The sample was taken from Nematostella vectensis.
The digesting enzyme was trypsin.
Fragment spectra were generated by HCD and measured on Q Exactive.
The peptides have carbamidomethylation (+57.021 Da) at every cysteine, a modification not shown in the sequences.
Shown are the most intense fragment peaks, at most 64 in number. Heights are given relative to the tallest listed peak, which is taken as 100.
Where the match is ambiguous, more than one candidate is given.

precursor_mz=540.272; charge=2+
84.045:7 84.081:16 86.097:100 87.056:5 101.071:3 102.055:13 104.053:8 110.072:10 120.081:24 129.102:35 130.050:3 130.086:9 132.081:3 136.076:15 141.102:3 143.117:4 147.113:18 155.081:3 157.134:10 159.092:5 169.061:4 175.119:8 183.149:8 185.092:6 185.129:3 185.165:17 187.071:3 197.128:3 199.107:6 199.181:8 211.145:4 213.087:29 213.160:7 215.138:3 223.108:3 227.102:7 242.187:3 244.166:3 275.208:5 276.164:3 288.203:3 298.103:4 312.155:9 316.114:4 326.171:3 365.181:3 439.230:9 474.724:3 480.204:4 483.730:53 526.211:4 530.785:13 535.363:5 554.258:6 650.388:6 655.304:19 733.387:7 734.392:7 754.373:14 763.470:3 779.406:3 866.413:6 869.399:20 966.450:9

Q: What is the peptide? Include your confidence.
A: IPDVTDYTR (99%)

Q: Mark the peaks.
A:
86.097 Imm-L/I
483.730 y8²⁺
213.087 internal PD
869.399 y7
655.304 y5
136.076 Imm-Y
754.373 y6
312.155 internal PDV
439.230 y3
966.450 y8
175.119 y1
183.149 a2
185.092 internal PD-CO
554.258 y4
211.145 b2
276.164 y2
326.171 b3
474.724 y8-H2O²⁺

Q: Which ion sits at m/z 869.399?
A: mz=869.399; ion=y7; description=the last 7 residues (DVTDYTR), charge 1+

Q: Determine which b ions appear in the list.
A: b2 and b3.

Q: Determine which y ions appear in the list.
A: y1, y2, y3, y4, y5, y6, y7 and y8.

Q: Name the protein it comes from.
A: WSC domain-containing protein (NEMVEDRAFT_v1g217904, A7SV14), residues 11 to 19.